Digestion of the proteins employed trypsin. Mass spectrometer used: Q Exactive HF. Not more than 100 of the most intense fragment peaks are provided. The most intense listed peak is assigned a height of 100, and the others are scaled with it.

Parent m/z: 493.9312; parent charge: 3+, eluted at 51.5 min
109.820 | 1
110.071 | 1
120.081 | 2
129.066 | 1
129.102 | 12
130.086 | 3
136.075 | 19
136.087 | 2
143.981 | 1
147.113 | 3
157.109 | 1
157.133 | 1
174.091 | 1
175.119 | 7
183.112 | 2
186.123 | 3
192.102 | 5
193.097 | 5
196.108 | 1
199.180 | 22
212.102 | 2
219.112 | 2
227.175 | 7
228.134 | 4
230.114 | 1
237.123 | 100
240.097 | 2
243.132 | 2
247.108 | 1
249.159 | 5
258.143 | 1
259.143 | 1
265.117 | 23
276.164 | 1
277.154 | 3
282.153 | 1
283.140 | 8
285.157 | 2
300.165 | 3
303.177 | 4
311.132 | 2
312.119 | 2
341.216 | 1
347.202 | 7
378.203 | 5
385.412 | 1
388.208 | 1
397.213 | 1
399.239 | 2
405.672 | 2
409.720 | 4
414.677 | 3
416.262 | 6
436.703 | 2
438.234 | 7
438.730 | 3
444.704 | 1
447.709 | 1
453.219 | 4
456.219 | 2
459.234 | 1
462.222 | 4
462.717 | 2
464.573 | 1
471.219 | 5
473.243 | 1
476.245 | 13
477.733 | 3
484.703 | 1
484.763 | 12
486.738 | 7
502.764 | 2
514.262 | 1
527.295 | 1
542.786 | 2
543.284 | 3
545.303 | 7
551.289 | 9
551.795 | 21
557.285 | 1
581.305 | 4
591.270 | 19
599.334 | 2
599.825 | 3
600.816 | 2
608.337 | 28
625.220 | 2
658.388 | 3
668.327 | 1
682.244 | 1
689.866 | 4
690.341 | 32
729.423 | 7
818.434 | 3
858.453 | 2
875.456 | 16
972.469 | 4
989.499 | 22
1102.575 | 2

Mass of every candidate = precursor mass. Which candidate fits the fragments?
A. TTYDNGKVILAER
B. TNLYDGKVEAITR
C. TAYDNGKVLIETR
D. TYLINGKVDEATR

TYLINGKVDEATR, candidate D.

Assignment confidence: high
What each peak is: Imm-Y (136.075); y_1-18 (157.109); y_1 (175.119); int. GK (186.123); int. LI-28 (199.180); int. LI (227.175); int. IN (228.134); y_4-17^2+ (230.114); a_2 (237.123); b_2-18 (247.108); int. YL-28 (249.159); y_2-17 (259.143); b_2 (265.117); y_2 (276.164); int. YL (277.154); int. ING (285.157); int. NGK (300.165); int. LIN (341.216); y_3 (347.202); b_3 (378.203); y_7^2+ (409.720); y_8^2+ (438.234); y_4 (476.245); y_9-17^2+ (486.738); y_10-18^2+ (542.786); y_10-17^2+ (543.284); y_10^2+ (551.795); y_5 (591.270); y_11-18^2+ (599.334); y_11-17^2+ (599.825); y_11^2+ (608.337); y_12^2+ (689.866); y_6 (690.341); y_7 (818.434); y_8 (875.456); y_9-17 (972.469); y_9 (989.499); y_10 (1102.575)
Probable co-eluting peptide: QEALEIAGR (2+, m/z 493.77): y_3 (303.177); y_4 (416.262); y_5 (545.303); y_6 (658.388); y_7 (729.423)